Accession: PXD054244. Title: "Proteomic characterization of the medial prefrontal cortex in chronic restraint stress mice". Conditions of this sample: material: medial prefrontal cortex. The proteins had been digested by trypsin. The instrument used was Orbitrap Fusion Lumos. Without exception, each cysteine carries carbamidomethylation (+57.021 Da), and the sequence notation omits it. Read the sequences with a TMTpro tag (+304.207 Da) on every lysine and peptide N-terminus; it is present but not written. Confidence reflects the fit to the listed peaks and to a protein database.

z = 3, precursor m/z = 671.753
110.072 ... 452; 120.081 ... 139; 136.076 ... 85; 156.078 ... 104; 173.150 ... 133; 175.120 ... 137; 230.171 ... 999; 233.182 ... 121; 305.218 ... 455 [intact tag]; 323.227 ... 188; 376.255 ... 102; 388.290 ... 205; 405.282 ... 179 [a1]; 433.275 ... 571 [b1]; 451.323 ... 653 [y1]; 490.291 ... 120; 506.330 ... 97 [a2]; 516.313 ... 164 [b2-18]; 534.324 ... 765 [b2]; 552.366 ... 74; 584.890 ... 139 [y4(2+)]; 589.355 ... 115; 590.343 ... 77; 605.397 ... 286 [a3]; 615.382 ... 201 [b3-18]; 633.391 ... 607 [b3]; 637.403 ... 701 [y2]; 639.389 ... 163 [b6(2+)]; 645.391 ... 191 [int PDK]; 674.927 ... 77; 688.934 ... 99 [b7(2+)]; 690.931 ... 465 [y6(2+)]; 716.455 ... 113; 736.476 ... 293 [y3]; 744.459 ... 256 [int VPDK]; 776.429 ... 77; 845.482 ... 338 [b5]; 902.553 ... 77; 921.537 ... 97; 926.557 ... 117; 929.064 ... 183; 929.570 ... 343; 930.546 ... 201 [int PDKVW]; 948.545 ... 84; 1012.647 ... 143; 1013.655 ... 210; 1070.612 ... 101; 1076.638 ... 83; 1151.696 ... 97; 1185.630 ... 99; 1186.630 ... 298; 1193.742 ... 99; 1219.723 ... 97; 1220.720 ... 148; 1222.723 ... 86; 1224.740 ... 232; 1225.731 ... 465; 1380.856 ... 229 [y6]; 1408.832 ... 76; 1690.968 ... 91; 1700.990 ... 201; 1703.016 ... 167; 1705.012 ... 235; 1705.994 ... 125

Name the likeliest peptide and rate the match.
QTVPDKVWK, probability 0.99